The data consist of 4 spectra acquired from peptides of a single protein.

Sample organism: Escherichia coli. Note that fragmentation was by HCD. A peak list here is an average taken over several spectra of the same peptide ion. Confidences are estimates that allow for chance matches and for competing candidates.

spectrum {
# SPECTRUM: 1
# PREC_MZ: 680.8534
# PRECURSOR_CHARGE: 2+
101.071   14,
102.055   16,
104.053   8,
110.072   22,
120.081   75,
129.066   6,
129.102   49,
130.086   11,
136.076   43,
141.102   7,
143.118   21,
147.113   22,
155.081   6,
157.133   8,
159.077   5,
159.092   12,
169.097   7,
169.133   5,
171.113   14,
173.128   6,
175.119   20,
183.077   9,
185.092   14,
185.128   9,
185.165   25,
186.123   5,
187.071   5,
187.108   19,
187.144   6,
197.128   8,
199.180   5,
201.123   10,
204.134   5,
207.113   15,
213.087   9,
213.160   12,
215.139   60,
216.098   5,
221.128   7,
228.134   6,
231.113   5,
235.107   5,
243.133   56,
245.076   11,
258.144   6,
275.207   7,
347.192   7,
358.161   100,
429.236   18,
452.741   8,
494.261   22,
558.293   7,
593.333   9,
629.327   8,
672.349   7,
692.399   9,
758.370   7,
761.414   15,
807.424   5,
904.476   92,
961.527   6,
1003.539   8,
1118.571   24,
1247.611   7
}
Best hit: IEDVPDVVFAEK (very high)
Labelled peaks:
mz,ion
102.055,immonium E
120.081,immonium F
129.102,y1-18
130.086,y1-17
147.113,y1
169.133,internal-VP-28
185.092,internal-PD-28
197.128,internal-VP
213.087,internal-PD
215.139,a2
243.133,b2
245.076,internal-ED
258.144,y2-18
347.192,y3
358.161,b3
452.741,y8(2+)
494.261,y4
558.293,internal-PDVVF
593.333,y5
629.327,internal-PDVVFA
692.399,y6
807.424,y7
904.476,y8
1003.539,y9
1118.571,y10
1247.611,y11

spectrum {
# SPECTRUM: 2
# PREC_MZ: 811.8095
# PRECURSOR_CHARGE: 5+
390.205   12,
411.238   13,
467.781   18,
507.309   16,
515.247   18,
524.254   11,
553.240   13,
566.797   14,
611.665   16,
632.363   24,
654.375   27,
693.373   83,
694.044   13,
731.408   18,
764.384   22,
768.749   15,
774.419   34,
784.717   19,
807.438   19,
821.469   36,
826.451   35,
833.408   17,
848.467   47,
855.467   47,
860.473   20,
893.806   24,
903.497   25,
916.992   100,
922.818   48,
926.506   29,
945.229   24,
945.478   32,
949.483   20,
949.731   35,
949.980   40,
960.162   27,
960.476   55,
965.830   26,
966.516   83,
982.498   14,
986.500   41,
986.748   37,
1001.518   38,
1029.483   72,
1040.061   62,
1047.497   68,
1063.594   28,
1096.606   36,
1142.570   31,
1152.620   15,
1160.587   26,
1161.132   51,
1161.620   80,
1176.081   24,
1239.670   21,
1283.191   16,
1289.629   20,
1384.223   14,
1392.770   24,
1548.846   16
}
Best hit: IFETNHAFSIESDSGVELFVHFGIDTVELKGEGFKR (very high)
Labelled peaks:
mz,ion
390.205,b3
411.238,y7(2+)
467.781,y8(2+)
507.309,y4
515.247,b9-18(2+)
524.254,b9(2+)
611.665,y16(3+)
632.363,y11(2+)
693.373,y6
731.408,y19(3+)
774.419,y20(3+)
807.438,y21(3+)
821.469,y7
826.451,y22(3+)
848.467,y15(2+)
855.467,y23(3+)
893.806,y24(3+)
916.992,y16(2+)
922.818,y25(3+)
960.476,b8
965.830,y26(3+)
1029.483,b9-18
1040.061,y18(2+)
1047.497,b9
1063.594,y9
1096.606,y19(2+)
1142.570,b10-18
1152.620,y20-17(2+)
1160.587,b10
1161.132,y20(2+)
1161.620,y20(2+) 13C
1289.629,b11
1548.846,y14

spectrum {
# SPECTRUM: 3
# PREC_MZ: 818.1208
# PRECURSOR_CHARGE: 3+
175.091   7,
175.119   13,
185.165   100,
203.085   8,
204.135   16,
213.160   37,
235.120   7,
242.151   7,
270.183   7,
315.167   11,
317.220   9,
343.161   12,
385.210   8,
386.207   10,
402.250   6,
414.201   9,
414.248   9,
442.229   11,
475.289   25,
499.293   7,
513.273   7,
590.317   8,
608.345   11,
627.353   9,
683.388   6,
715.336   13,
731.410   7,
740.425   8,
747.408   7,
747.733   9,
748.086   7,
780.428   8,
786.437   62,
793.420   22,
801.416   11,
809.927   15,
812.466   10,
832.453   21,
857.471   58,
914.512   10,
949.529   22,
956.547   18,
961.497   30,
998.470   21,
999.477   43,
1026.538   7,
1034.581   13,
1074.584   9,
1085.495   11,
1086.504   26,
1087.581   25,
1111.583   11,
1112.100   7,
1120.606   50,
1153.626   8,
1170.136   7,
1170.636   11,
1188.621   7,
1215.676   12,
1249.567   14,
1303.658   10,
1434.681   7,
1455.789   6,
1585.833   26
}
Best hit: IVGDGIAIKPTGN(deam)KMVAPVDGTIGK (very high)
Labelled peaks:
mz,ion
185.165,a2
204.135,y2
213.160,b2
242.151,internal-GIA
270.183,b3
317.220,y3
343.161,internal-GDGI
385.210,b4
442.229,b5
475.289,y5
590.317,y6
608.345,y12(2+)
683.388,b14(2+)
747.408,y23(3+)
747.733,y23(3+) 13C
780.428,y24(3+)
786.437,y8
793.420,y16(2+)
857.471,y9
949.529,y19(2+)
956.547,y10
1034.581,y21(2+)
1087.581,y11
1112.100,y23-17(2+)
1120.606,y23(2+)
1153.626,b24(2+)
1170.136,y24(2+)
1170.636,y24(2+) 13C
1215.676,y12
1585.833,y16

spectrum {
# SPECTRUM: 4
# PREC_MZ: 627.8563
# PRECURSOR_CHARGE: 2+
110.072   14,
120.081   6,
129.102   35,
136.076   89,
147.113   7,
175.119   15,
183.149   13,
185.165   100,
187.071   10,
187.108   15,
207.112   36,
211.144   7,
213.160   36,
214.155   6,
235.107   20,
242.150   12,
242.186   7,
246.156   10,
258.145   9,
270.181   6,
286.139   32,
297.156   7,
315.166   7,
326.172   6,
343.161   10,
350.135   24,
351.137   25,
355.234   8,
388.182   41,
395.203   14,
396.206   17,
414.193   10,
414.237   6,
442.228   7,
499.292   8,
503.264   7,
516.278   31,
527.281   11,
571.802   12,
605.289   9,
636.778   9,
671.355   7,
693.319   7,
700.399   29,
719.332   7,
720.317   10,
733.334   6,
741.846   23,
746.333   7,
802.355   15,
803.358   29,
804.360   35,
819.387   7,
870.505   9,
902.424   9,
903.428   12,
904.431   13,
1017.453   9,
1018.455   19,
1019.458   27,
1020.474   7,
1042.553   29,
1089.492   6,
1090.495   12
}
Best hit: IVGDGIAIKPTGN (very high)
Labelled peaks:
mz,ion
185.165,a2
213.160,b2
242.150,internal-GIA
242.186,a3
270.181,b3
286.139,internal-DGI
343.161,internal-GDGI
355.234,internal-GIAI
388.182,y4
414.237,a5
442.228,b5
516.278,y5
700.399,y7
870.505,y9
1042.553,y11

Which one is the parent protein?
PTS system glucose-specific EIIA component (crr, P69783).

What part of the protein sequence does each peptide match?
IEDVPDVVFAEK (34-45), IVGDGIAIKPTGN (46-58), IVGDGIAIKPTGNKMVAPVDGTIGK (46-70), IFETNHAFSIESDSGVELFVHFGIDTVELKGEGFKR (71-106).

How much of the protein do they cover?
Sequence coverage is 43% (73 of 169 residues).